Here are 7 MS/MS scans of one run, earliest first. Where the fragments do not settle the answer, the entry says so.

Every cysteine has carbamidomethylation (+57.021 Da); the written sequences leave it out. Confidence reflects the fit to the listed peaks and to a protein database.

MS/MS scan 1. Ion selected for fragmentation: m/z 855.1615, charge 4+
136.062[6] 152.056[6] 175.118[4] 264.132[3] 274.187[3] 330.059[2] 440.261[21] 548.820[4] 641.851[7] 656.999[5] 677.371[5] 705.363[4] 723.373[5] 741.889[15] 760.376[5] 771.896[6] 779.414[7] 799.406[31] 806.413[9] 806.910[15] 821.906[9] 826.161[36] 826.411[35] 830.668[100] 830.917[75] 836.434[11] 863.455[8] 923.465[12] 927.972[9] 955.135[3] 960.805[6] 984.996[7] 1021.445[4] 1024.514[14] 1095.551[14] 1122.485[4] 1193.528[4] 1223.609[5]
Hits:
1. GPPRPRPAPAVGEAEDKENQQATSGPNQPS(ph)VR (confidence 99%)
Formula: C139H226N47O52P
Theoretical neutral mass: 3416.6223 Da
Mass error: -1.6 ppm
Matched intensity: 72%
Protein: Y-box-binding protein 3 (YBX3, P16989)
Measured neutral mass: 3416.617 Da
Fragment matches: 175.118 (y1), 274.187 (y2), 1021.445 (y9), 1122.485 (y10), 1193.528 (y11), 548.820 (b11²⁺), 641.851 (b13²⁺), 677.371 (b14²⁺), 741.889 (b15²⁺), 799.406 (b16²⁺), 863.455 (b17²⁺), 927.972 (b18²⁺), 984.996 (b19²⁺), 656.999 (b19³⁺), 960.805 (b28³⁺), 440.261 (y4-H3PO4), 779.414 (y7-H3PO4), 836.434 (y8-H3PO4), 923.465 (y9-H3PO4), 1024.514 (y10-H3PO4), 1095.551 (y11-H3PO4), 1223.609 (y12-H3PO4), 830.668 (prec-H3PO4⁴⁺), 830.917 (prec-H3PO4⁴⁺ isotope)

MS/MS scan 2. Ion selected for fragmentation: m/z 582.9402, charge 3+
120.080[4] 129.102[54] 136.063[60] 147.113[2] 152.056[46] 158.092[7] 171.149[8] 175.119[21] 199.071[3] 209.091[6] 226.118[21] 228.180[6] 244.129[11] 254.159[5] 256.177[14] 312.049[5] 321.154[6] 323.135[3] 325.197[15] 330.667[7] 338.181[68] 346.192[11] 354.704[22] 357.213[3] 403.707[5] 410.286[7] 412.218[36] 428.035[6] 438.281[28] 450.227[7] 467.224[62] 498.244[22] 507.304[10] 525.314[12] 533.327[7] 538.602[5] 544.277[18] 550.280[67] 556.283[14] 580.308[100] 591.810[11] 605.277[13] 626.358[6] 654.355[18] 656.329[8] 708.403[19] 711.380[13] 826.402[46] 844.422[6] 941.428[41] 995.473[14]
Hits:
1. RVS(ph)ISEGDDKIEYR (confidence 98%)
Formula: C70H116N21O29P
Theoretical neutral mass: 1745.7985 Da
Mass error: +0.1 ppm
Matched intensity: 70%
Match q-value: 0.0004
Protein: rRNA 2'-O-methyltransferase fibrillarin (FBL, P22087)
Measured neutral mass: 1745.799 Da
Fragment matches: 175.119 (y1), 338.181 (y2), 467.224 (y3), 580.308 (y4), 708.403 (y5), 354.704 (y5²⁺), 412.218 (y6²⁺), 995.473 (y8), 498.244 (y8²⁺), 256.177 (b2), 158.092 (y1-NH3), 321.154 (y2-NH3), 346.192 (y5-NH3²⁺), 403.707 (y6-NH3²⁺), 120.080 (b2-NH3²⁺), 325.197 (b3-H3PO4), 438.281 (b4-H3PO4), 525.314 (b5-H3PO4), 605.277 (b5-H2O), 654.355 (b6-H3PO4), 711.380 (b7-H3PO4), 826.402 (b8-H3PO4), 941.428 (b9-H3PO4), 591.810 (b11-H3PO4²⁺), 656.329 (b12-H3PO4²⁺), 228.180 (a2), 550.280 (prec-H3PO4³⁺), 244.129 (internal DK), 357.213 (internal DKI)

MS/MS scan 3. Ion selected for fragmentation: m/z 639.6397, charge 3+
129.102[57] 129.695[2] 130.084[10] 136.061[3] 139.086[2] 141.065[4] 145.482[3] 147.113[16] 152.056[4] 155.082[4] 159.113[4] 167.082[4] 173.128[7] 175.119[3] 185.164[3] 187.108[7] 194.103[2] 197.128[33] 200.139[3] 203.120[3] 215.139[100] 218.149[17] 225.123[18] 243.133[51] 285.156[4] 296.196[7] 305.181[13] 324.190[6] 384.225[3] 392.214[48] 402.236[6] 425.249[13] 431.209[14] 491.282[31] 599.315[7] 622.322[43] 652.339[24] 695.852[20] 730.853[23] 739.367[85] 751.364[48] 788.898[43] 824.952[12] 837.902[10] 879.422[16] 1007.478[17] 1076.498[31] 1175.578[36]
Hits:
1. ELVSSKVS(ph)GAQEMVSSAK (confidence 95%)
Formula: C76H134N21O32PS
Theoretical neutral mass: 1915.8962 Da
Mass error: +0.6 ppm
Matched intensity: 82%
Protein: Perilipin-3 (PLIN3, O60664)
Measured neutral mass: 1915.897 Da
Fragment matches: 147.113 (y1), 218.149 (y2), 305.181 (y3), 392.214 (y4), 491.282 (y5), 622.322 (y6), 751.364 (y7), 879.422 (y8), 1007.478 (y10), 243.133 (b2), 129.102 (y1-H2O), 200.139 (y2-H2O), 431.209 (y8-H2O²⁺), 1076.498 (y11-H3PO4), 1175.578 (y12-H3PO4), 652.339 (y13-H3PO4²⁺), 695.852 (y14-H3PO4²⁺), 739.367 (y15-H3PO4²⁺), 788.898 (y16-H3PO4²⁺), 225.123 (b2-H2O), 324.190 (b3-H2O), 215.139 (a2), 159.113 (internal VS-CO), 187.108 (internal VS), 402.236 (internal VSSK)

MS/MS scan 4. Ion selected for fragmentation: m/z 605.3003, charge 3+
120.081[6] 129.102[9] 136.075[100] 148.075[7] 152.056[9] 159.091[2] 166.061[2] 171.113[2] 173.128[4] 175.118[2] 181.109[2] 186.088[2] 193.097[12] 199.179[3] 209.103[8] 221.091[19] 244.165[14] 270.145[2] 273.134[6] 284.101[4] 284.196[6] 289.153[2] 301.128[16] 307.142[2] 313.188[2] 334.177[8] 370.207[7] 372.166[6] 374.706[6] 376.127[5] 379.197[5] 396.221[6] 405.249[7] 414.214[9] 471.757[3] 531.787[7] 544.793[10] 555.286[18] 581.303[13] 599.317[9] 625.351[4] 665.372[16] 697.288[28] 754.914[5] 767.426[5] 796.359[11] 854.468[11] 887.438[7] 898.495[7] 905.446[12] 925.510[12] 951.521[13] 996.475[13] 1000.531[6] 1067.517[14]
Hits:
1. YGLIYHASLVGQTS(ph)PK (confidence 95%)
2. YGLIYHASLVGQT(ph)SPK (confidence 5%)
Same sequence; the site is what is uncertain.
Formula: C80H125N20O26P
Theoretical neutral mass: 1812.8812 Da
Mass error: -1.1 ppm
Matched intensity: 62%
Protein: Nucleolar protein 58 (NOP58, Q9Y2X3)
Measured neutral mass: 1812.879 Da
Fragment matches (first sequence): 244.165 (y2), 697.288 (y6), 796.359 (y7), 996.475 (y9), 1067.517 (y10), 221.091 (b2), 334.177 (b3), 905.446 (b8), 129.102 (y1-H2O), 313.188 (y3-H3PO4), 599.317 (y6-H3PO4), 898.495 (y9-H3PO4), 887.438 (b8-H2O), 1000.531 (b9-H2O), 193.097 (a2), 171.113 (internal GL), 181.109 (internal HA-CO), 186.088 (internal GQ), 209.103 (internal HA), 273.134 (internal YH-CO), 284.196 (internal GLI), 301.128 (internal YH), 372.166 (internal YHA), 414.214 (internal IYH), 136.075 (imm Y)

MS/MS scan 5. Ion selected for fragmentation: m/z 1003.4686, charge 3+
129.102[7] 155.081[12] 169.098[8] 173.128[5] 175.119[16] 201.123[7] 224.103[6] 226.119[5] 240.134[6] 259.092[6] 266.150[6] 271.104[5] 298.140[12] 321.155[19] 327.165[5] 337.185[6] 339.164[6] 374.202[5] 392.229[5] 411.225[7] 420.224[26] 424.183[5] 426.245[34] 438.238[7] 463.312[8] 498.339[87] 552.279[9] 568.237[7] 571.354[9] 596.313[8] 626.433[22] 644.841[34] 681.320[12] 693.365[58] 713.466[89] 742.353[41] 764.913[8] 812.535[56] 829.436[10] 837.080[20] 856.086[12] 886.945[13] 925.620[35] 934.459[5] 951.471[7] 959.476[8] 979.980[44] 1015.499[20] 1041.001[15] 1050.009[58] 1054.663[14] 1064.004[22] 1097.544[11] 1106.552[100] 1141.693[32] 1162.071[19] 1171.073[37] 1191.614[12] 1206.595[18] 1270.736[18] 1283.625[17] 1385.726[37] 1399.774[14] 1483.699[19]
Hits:
1. LSGSGPAELS(ph)AGEDEEEESELVSKPLLR (confidence 99%)
Formula: C123H203N32O53P
Theoretical neutral mass: 3007.3911 Da
Mass error: -2.4 ppm
Matched intensity: 64%
Protein: Rho GTPase-activating protein 9 (ARHGAP9, Q9BRR9)
Measured neutral mass: 3007.384 Da
Fragment matches: 175.119 (y1), 498.339 (y4), 626.433 (y5), 713.466 (y6), 812.535 (y7), 925.620 (y8), 463.312 (y8²⁺), 1054.663 (y9), 1141.693 (y10), 571.354 (y10²⁺), 1270.736 (y11), 1399.774 (y12), 764.913 (y13²⁺), 829.436 (y14²⁺), 886.945 (y15²⁺), 951.471 (y16²⁺), 979.980 (y17²⁺), 1015.499 (y18²⁺), 201.123 (b2), 1050.009 (y19-H3PO4²⁺), 1106.552 (y20-H3PO4²⁺), 1171.073 (y21-H3PO4²⁺), 1206.595 (y22-H3PO4²⁺), 1283.625 (y24-H3PO4²⁺), 240.134 (b3-H2O), 327.165 (b4-H2O), 552.279 (b7-H2O), 681.320 (b8-H2O), 173.128 (a2), 155.081 (internal GP), 169.098 (internal PA), 226.119 (internal GPA), 259.092 (internal EE), 298.140 (internal PAE), 411.225 (internal PAEL)

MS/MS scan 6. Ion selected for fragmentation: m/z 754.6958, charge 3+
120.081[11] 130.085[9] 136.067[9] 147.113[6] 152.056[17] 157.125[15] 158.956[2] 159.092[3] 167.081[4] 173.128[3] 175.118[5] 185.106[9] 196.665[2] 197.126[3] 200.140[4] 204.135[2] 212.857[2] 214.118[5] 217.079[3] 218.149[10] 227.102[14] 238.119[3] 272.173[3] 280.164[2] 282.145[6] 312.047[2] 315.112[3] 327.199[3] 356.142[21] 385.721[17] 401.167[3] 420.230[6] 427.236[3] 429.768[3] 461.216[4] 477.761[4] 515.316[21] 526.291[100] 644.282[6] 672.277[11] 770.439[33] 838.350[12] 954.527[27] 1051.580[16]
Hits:
1. IPS(ph)FFPSPEEPPSPSAPSIAK (confidence 80%)
2. IPSFFPS(ph)PEEPPSPSAPSIAK (confidence 10%)
Same sequence; the site is what is uncertain.
Protein: A-kinase anchor protein 13 (AKAP13, Q12802)
Measured neutral mass: 2261.066 Da
Fragment matches (first sequence): 147.113 (y1), 218.149 (y2), 515.316 (y5), 770.439 (y8), 385.721 (y8²⁺), 954.527 (y10), 477.761 (y10²⁺), 1051.580 (y11), 526.291 (y11²⁺), 672.277 (b5), 130.085 (y1-NH3), 200.140 (y2-H2O), 420.230 (y9-H2O²⁺), 280.164 (b3-H3PO4), 427.236 (b4-H3PO4), 838.350 (b7-H2O), 644.282 (a5), 227.102 (internal PE), 282.145 (internal PSP), 356.142 (internal PEE), 120.081 (imm F)

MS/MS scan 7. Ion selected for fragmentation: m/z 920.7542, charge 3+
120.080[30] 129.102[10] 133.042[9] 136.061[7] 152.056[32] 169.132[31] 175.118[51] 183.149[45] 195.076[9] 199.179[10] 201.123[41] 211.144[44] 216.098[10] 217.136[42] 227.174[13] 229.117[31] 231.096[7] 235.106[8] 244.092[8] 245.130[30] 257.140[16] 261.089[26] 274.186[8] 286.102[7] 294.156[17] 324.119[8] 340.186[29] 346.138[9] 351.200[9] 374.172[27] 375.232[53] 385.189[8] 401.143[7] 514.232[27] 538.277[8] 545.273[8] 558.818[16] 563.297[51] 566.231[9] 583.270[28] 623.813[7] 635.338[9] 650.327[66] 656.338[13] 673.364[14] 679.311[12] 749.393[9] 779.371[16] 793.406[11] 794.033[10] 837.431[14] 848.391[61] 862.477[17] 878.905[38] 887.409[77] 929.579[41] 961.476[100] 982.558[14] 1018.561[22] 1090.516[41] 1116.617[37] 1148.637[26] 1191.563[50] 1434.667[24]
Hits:
1. IMEFSAPLPLENETEIS(ph)ESGMTVR (confidence 99%)
Formula: C115H187N28O44PS2
Theoretical neutral mass: 2759.2435 Da
Mass error: -1.0 ppm
Matched intensity: 63%
Protein: Centrosomal protein of 170 kDa (CEP170, Q5SW79)
Measured neutral mass: 2759.241 Da
Fragment matches: 175.118 (y1), 274.186 (y2), 375.232 (y3), 563.297 (y5), 650.327 (y6), 779.371 (y7), 245.130 (b2), 374.172 (b3), 679.311 (b6), 848.391 (y8-H3PO4), 961.476 (y9-H3PO4), 1090.516 (y10-H3PO4), 1191.563 (y11-H3PO4), 1434.667 (y13-H3PO4), 887.409 (y16-H3PO4²⁺), 217.136 (a2), 183.149 (internal PL-CO), 201.123 (internal TV), 211.144 (internal PL), 216.098 (internal EN-CO), 231.096 (internal ET), 235.106 (internal FS), 244.092 (internal EN), 261.089 (internal ME), 340.186 (internal PLE), 583.270 (internal PLENE), 120.080 (imm F)

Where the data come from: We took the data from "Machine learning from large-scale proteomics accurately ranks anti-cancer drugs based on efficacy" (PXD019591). The sample comes from Homo sapiens. The sample: material: cancer cell line. Proteins were digested with trypsin. The experiment used Q Exactive Plus as its mass spectrometer.